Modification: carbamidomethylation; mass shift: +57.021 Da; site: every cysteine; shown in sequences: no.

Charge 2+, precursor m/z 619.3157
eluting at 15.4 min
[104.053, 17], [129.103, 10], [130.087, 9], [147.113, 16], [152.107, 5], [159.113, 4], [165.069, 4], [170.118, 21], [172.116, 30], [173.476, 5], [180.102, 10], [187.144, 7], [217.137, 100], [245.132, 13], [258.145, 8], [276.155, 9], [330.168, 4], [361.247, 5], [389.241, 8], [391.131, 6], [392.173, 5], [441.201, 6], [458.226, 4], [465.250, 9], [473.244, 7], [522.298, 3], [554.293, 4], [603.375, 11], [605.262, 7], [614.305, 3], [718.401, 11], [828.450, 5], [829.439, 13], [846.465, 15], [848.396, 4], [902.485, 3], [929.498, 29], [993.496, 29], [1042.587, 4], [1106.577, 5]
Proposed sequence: MIM[+15.9949]QDK[+86.0368]LEK - highly likely, 90%
Modifications: oxidation on M3 and hydroxyisobutyrylation on K6 | Precursor error: +6.0 ppm | Cleavages seen: 8 of 8 | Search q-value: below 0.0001
What each peak is: 147.113 [y(1)]; 276.155 [y(2)]; 389.241 [y(3)]; 603.375 [y(4)]; 718.401 [y(5)]; 846.465 [y(6)]; 993.496 [y(7)]; 1106.577 [y(8)]; 245.132 [b(2)]; 392.173 [b(3)]; 129.103 [y(1)-H2O]; 130.087 [y(1)-NH3]; 258.145 [y(2)-H2O]; 828.450 [y(6)-H2O]; 829.439 [y(6)-NH3]; 929.498 [y(7)-CH4SO]; 1042.587 [y(8)-CH4SO]; 217.137 [a(2)]; 330.168 [internal DK[+86.0368]]; 391.131 [internal M[+15.9949]QD]; 458.226 [internal QDK[+86.0368]]; 605.262 [internal M[+15.9949]QDK[+86.0368]]; 104.053 [M immonium]

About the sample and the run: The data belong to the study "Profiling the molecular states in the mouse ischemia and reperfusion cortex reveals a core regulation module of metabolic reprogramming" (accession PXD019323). Sample organism: Mus musculus. Digestion enzyme: trypsin. The fragmentation method was HCD, and the measurements were made on Q Exactive Plus.